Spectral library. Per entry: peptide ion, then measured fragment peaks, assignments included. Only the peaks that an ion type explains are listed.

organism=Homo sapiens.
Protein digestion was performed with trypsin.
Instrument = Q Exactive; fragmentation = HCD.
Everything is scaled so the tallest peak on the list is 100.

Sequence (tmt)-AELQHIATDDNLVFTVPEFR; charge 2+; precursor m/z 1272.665
175.12	16	y1+
227.10	6	int. PE
230.17	46	tag ion
301.21	23	b1+
305.16	5	y2-NH3+
322.19	29	y2+
402.26	22	a2+
430.25	73	b2+
515.34	14	a3+
531.26	18	y4-NH3+
543.33	47	b3+
548.28	43	y4+
643.40	24	a4+
647.35	13	y5+
671.39	100	b4+
719.36	26	b11++
748.40	12	y6+
775.90	20	b12++
780.46	27	a5+
808.45	84	b5+
895.47	18	y7+
921.53	24	b6+
992.57	12	b7+
1208.65	12	b9+
1221.66	55	y10+
1264.16	5	p-NH3++
1323.67	6	b10+
1336.69	41	y11+
1550.80	5	b12+
1552.77	15	y13+
1623.80	62	y14+
1736.88	28	y15+
1873.93	29	y16+
Assignment confidence: 99%

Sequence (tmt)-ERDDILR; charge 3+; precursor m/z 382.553
158.09	17	y1-NH3+
175.12	86	y1+
230.17	76	tag ion
258.16	28	b2++
271.18	23	y2-NH3+
288.20	33	y2+
315.67	39	b3++
331.22	11	a1+
359.21	16	b1+
373.19	100	b4++
401.29	40	y3+
516.31	35	y4+
631.34	12	y5+
Assignment confidence: 99%